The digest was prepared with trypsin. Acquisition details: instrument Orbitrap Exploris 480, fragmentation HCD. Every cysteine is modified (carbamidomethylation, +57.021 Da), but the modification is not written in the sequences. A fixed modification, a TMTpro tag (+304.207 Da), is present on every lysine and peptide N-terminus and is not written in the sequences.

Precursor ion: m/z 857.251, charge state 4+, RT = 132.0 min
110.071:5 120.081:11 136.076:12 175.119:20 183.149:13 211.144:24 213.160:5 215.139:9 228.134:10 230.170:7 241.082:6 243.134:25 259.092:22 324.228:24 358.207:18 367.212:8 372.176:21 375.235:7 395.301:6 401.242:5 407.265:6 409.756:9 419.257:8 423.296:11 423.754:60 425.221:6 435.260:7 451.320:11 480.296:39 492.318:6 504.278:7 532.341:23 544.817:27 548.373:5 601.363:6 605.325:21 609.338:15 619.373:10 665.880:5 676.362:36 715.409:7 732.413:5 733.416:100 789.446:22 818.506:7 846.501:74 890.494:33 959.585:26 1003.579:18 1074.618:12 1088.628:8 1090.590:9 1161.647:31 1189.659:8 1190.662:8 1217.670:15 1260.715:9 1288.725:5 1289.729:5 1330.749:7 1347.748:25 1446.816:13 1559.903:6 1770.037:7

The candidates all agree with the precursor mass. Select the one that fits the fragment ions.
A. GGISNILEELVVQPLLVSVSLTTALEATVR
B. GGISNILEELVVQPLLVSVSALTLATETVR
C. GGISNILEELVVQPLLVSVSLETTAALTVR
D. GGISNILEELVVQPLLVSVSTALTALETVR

GGISNILEELVVQPLLVSVSALTLATETVR, choice B.

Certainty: confident, 99%
Peak identities: 733.416 b(5), 846.501 b(6), 676.362 y(6), 890.494 y(8), 1161.647 y(11), 959.585 b(7), 1347.748 y(13), 243.134 LE internal, 211.144 PL internal, 324.228 PLL internal, 532.341 b(3), 259.092 EE internal, 789.446 y(7), 372.176 LEE internal, 605.325 y(5), 175.119 y(1), 1003.579 y(9), 358.207 y(3)-NH3, 1217.670 b(9), 183.149 PL-CO internal, 1446.816 y(14), 1074.618 y(10), 423.296 PLLV internal, 619.373 b(4), 228.134 NI internal, 215.139 LT internal, 1260.715 y(12), 1088.628 b(8), 419.257 b(2), 375.235 y(3), 715.409 b(5)-H2O, 1330.749 b(10), 504.278 y(4), 818.506 a(6), 1770.037 y(17), 601.363 b(4)-H2O, 1559.903 y(15), 241.082 EE-H2O internal, 213.160 LV internal, 401.242 b(2)-H2O